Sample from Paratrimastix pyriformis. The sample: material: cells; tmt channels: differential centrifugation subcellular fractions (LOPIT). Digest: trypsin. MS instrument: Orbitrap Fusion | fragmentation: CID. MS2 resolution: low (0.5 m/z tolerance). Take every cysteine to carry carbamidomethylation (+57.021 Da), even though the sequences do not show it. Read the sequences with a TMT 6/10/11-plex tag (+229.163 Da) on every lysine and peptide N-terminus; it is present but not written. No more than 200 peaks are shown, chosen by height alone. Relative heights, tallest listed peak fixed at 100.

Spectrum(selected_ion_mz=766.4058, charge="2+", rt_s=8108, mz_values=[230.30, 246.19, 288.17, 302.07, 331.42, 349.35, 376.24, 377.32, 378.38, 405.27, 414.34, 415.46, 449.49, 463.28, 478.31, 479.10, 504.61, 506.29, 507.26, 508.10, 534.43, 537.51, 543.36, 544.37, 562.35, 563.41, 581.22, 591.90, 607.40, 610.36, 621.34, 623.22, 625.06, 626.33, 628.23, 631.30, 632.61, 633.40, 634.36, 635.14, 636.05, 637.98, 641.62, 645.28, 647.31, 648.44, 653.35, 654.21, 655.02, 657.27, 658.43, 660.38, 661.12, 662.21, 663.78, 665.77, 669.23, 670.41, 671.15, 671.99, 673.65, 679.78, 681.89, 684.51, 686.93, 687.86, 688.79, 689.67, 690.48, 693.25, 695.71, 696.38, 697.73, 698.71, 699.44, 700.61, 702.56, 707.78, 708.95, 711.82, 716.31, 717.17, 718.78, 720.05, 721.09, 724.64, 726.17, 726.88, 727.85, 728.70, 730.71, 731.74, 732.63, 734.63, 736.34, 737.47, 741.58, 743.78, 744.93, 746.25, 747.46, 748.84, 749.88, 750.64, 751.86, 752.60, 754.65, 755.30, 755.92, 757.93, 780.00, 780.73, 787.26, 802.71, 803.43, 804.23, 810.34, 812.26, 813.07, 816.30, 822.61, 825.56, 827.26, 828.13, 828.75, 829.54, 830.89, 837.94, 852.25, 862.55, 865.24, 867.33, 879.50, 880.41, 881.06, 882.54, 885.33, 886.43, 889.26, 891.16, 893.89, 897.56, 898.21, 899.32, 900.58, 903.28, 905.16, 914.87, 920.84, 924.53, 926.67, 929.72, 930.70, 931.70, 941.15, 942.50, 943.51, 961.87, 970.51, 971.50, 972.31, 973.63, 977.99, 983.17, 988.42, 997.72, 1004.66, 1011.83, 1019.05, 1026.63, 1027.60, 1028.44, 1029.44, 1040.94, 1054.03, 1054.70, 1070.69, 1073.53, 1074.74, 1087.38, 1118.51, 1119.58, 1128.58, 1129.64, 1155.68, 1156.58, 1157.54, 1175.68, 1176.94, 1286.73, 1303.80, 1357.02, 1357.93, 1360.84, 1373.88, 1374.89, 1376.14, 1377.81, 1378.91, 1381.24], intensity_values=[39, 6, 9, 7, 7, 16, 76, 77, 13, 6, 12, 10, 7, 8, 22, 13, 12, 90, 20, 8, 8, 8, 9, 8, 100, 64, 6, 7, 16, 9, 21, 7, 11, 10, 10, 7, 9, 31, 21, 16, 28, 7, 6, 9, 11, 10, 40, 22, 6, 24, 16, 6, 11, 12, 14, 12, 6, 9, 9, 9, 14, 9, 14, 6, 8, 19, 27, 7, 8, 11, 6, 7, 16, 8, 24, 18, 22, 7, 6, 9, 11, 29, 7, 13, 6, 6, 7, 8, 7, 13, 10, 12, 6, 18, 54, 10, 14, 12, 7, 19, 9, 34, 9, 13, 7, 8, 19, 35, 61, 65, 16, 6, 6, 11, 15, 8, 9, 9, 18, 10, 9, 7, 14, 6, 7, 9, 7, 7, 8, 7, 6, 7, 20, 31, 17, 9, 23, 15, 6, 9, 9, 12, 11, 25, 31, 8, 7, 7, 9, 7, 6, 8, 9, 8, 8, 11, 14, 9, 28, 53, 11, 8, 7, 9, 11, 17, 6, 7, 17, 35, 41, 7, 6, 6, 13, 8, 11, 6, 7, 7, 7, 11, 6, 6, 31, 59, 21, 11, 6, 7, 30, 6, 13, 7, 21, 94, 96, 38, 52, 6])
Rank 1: FEFDMAWK (high)
Modifications: only the fixed ones
Formula: C68[13C]8H108N12[15N]2O17S
Matched intensity: 22%
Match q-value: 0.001
Neutral mass: 1530.797 Da
Stretches of unproven order: D4-M5
Peak labels:
349.35,a1+
376.24,y1+
377.32,b1+
378.38,b1+ isotope
478.31,a2+
506.29,b2+
507.26,b2+ isotope
562.35,y2+
633.40,y3+
653.35,b3+
654.21,b3+ isotope
879.50,y5+
970.51,b6+
1026.63,y6+
1128.58,a7+
1155.68,y7+
1156.58,b7+
1157.54,b7+ isotope